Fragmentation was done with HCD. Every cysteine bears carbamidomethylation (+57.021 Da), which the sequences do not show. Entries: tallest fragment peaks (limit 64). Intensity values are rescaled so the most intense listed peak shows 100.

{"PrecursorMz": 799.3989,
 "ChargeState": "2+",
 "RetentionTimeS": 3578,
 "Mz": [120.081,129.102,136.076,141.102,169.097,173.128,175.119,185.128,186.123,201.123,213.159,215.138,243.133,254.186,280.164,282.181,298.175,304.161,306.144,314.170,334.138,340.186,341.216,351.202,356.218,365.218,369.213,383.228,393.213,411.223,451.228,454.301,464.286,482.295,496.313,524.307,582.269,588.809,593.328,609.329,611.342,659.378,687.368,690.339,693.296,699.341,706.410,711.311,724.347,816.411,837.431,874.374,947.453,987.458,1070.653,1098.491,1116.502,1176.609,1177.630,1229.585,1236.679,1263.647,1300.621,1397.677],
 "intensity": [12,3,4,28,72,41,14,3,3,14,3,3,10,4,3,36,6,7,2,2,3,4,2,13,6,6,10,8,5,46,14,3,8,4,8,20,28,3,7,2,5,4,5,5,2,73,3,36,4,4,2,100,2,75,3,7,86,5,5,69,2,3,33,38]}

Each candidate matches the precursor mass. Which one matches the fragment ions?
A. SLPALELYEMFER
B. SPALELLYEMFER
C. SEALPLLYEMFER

Best fit: A
The b and y ion matches total 17 for A, 10 for B and 8 for C.

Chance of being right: 0.99
Labelled peaks: imm(F) 120.081; imm(Y) 136.076; internal-PA-CO 141.102; internal-PA 169.097; a2 173.128; y1 175.119; internal-AL 185.128; b2 201.123; internal-LE-CO 215.138; internal-LE 243.133; b3-H2O 280.164; internal-LPA 282.181; b3 298.175; y2 304.161; internal-ALE 314.170; a4 341.216; b4-H2O 351.202; internal-LEL 356.218; b4 369.213; internal-PALE 411.223; y3 451.228; a5 454.301; b5-H2O 464.286; b5 482.295; internal-PALEL 524.307; y4 582.269; b6-H2O 593.328; b6 611.342; internal-PALELY 687.368; y11-H2O 2+ 690.339; y5-H2O 693.296; y11 2+ 699.341; b7-H2O 706.410; y5 711.311; y6 874.374; y7 987.458; y8-H2O 1098.491; y8 1116.502; y9 1229.585; y10 1300.621; y11 1397.677